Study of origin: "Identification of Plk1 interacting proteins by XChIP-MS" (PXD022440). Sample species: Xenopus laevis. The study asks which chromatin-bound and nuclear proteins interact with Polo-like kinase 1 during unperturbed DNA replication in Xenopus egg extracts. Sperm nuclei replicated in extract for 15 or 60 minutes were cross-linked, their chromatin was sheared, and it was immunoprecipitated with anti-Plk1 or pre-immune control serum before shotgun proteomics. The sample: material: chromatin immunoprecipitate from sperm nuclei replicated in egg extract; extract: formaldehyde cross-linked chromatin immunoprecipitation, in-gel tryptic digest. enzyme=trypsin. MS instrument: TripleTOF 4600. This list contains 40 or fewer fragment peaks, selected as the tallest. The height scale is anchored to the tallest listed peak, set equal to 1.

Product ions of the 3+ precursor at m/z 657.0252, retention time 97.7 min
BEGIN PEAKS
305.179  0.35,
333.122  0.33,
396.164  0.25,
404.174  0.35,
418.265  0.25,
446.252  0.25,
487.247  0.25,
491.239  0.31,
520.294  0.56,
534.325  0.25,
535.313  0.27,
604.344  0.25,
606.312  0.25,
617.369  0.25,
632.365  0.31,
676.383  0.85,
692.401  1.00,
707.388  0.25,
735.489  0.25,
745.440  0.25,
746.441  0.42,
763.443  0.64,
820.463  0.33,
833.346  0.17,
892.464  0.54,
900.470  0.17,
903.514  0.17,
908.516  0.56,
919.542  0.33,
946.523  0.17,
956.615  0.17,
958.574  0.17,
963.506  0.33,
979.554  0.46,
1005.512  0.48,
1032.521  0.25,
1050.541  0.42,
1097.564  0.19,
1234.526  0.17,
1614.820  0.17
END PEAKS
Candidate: HIAVITGAGVSAESGVPTFR - probable
Modifications: none
Calculated mass: 1968.0429 Da
Matched intensity: 43%
Cleavages seen: 8 of 19
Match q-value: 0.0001
From protein: NAD-dependent protein deacylase sirtuin-5A, mitochondrial (sirt5-a, Q5HZN8)
Precursor neutral mass: 1968.054 Da
Order not shown by the fragments: H1-G7, E13-S14, G15-V16, P17-R20
Interpreted peaks: 520.294: y4 | 676.383: y6 | 892.464: y8 | 963.506: y9 | 1050.541: y10 | 692.401: b7 | 763.443: b8 | 820.463: b9 | 919.542: b10 | 1032.521: y10-H2O | 617.369: b6-H2O | 745.440: b8-H2O